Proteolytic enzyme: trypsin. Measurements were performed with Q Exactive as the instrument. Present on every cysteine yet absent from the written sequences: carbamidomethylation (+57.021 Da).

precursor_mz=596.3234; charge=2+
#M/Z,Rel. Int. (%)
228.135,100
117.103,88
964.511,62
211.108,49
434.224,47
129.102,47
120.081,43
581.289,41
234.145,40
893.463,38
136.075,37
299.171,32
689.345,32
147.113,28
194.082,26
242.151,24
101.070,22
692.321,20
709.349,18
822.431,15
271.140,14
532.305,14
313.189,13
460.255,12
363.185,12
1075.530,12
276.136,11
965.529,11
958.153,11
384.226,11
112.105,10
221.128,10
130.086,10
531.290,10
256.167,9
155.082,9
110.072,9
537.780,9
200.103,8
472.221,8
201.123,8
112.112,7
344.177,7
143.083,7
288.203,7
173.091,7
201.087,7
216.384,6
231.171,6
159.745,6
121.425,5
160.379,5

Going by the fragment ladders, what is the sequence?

Precursor neutral mass is 1190.632 Da (m/z 596.3234, charge state 2+).

y ions: C-terminus first, starting mass water plus a proton (19.018):
y1 147.113: +128.095 = K
y2 234.145: +87.032 = S
y3 363.185: +129.040 = E
y4 434.224: +71.039 = A
y5 581.289: +147.065 = F
y6 709.349: +128.060 = Q
y7 822.431: +113.082 = L/I
y8 893.463: +71.032 = A
y9 964.511: +71.048 = A
From the last y ion to the whole peptide (MH+): 227.13 = tentatively A + R, or L/I + N, or Q + V, order unknown

b ions, from the N-terminus, starting at a proton (1.007):
b2 228.135: +227.128 = tentatively A + R, or L/I + N, or Q + V, order unknown
b3 299.171: +71.036 = A

The steps fix [227.128 Da]AALQFAESK, where a mass stands for residues that they leave open. L stands for leucine or isoleucine, which have the same mass.

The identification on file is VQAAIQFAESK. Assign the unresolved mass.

227.128: VQ, 227.127 by calculation
Calculated mass 1190.630 Da; observed 1190.632 Da.

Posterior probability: 99%
Peak annotations: 101.070: imm Q, 120.081: imm F, 129.102: y(1)-18, 130.086: y(1)-17, 143.083: internal-AA, 147.113: y(1), 173.091: internal-AE-28, 200.103: internal-QA, 201.087: internal-AE, 211.108: b(2)-17, 228.135: b(2), 234.145: y(2), 242.151: internal-IQ, 256.167: internal-AAI, 271.140: internal-QAA, 276.136: internal-QF, 299.171: b(3), 313.189: internal-AIQ, 363.185: y(3), 384.226: internal-QAAI, 434.224: y(4), 460.255: internal-AIQF, 537.780: y(10)-18^2, 581.289: y(5), 692.321: y(6)-17, 709.349: y(6), 822.431: y(7), 893.463: y(8), 964.511: y(9), 1075.530: y(10)-17